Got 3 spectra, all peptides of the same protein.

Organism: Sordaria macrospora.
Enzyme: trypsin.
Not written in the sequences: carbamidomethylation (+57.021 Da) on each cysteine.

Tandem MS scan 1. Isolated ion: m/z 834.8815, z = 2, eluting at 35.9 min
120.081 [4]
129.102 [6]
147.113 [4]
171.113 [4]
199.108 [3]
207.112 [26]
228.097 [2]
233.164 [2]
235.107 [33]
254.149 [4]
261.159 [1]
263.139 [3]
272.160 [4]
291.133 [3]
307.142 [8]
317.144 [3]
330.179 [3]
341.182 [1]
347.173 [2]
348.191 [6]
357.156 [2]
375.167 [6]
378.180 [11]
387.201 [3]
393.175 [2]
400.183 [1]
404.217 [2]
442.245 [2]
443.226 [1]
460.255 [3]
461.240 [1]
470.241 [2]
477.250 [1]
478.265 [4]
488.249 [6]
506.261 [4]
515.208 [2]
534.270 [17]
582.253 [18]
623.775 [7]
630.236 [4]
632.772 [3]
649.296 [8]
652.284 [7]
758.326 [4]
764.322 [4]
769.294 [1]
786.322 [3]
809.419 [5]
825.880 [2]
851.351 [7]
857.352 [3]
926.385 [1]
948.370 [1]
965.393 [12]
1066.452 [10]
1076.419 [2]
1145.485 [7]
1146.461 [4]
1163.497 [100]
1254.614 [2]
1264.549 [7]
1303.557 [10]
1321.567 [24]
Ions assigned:
Imm-F	120.081
y1-H2O	129.102
y1	147.113
internal IG	171.113
internal TP	199.108
a2	207.112
internal FI-CO	233.164
b2	235.107
internal IGT-H2O	254.149
internal FI	261.159
internal IGT	272.160
y2	307.142
b3-H2O	330.179
b3	348.191
y3	378.180
b4-H2O	387.201
internal PTNS	400.183
y4	477.250
a5	478.265
b5-H2O	488.249
b5	506.261
internal PTNSD	515.208
y5	534.270
y11++	582.253
y12-H2O++	623.775
internal PTNSDD	630.236
y12++	632.772
y6	649.296
y13-H2O++	652.284
y7	764.322
prec-H2O++	825.880
y8	851.351
y9-NH3	948.370
y9	965.393
y10	1066.452
y11-H2O	1145.485
y11-NH3	1146.461
y11	1163.497
y12	1264.549
y13-H2O	1303.557
y13	1321.567
Putative peptide: SFIGTPTNSDDGVACK
ID confidence: confident

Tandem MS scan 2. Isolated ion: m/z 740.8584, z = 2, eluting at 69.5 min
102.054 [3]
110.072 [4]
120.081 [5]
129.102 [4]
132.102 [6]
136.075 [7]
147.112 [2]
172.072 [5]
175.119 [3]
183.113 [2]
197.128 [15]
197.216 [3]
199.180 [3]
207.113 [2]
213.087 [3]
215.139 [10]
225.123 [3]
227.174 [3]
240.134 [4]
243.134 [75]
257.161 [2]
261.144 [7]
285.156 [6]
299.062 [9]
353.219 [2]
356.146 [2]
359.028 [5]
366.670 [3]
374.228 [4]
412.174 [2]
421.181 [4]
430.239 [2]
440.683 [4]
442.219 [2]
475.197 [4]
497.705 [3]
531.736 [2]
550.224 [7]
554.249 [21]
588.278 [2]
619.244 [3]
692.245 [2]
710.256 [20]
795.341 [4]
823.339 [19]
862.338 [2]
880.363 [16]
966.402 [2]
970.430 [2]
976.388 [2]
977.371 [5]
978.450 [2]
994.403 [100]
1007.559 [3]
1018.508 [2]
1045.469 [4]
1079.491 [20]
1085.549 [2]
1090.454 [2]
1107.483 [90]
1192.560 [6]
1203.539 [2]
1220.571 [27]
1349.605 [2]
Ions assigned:
Imm-E	102.054
Imm-H	110.072
y1	132.102
internal GN	172.072
internal II-CO	199.180
internal II	227.174
y2-H2O	243.134
y2	261.144
internal LGN	285.156
internal PEE	356.146
y3	374.228
b7++	412.174
b4	421.181
b8++	440.683
b9++	497.705
b5	550.224
b10++	554.249
b6-H2O	692.245
b6	710.256
a7	795.341
b7	823.339
b8	880.363
a9	966.402
b9-H2O	976.388
b9-NH3	977.371
b9	994.403
a10	1079.491
b10-NH3	1090.454
b10	1107.483
b11-NH3	1203.539
b11	1220.571
b12	1349.605
Putative peptide: HGPEECLGNIIEL
ID confidence: confident

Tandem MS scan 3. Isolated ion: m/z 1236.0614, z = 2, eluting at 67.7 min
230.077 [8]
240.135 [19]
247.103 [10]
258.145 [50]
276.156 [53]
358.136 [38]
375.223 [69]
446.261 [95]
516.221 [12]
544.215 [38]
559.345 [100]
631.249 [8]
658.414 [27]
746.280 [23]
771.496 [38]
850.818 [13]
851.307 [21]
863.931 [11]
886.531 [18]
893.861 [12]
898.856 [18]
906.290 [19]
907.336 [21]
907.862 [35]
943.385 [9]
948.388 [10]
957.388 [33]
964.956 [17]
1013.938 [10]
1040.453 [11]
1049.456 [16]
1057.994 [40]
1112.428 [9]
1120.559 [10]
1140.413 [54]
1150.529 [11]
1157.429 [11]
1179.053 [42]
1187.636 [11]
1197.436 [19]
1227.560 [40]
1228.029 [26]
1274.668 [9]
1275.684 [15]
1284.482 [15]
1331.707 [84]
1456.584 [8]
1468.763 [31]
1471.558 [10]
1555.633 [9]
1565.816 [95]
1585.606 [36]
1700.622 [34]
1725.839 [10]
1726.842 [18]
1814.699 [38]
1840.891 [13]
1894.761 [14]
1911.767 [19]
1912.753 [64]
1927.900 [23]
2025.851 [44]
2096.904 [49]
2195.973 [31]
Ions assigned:
b3	230.077
y2-H2O	258.145
y2	276.156
b4	358.136
y3	375.223
y4	446.261
a5	516.221
b5	544.215
y5	559.345
b6	631.249
y6	658.414
b7	746.280
y7	771.496
b16++	850.818
y8	886.531
b17-NH3++	898.856
b8	906.290
b18-NH3++	948.388
b20-NH3++	1040.453
a10	1112.428
b10	1140.413
y11	1187.636
b11	1197.436
prec-NH3++	1227.560
y12	1274.668
b12	1284.482
y13	1331.707
y14	1468.763
y15	1565.816
b15	1585.606
b16	1700.622
y16	1725.839
y16 iso1	1726.842
y17	1840.891
b18-H2O	1894.761
b18	1912.753
y18	1927.900
b19	2025.851
b20	2096.904
b21	2195.973
Putative peptide: DGGQWSDCPHGSSVN(+0.98)DLVLAVEK
ID confidence: probable

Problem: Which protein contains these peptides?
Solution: Gamma interferon inducible lysosomal thiol reductase (SMACR_07058, A0A8S8ZDU8).

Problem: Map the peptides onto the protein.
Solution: SFIGTPTNSDDGVACK (205-220), HGPEECLGNIIEL (221-233), DGGQWSDCPHGSSVNDLVLAVEK (324-346).

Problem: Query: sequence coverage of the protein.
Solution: 52 of 352 amino acid residues (15%).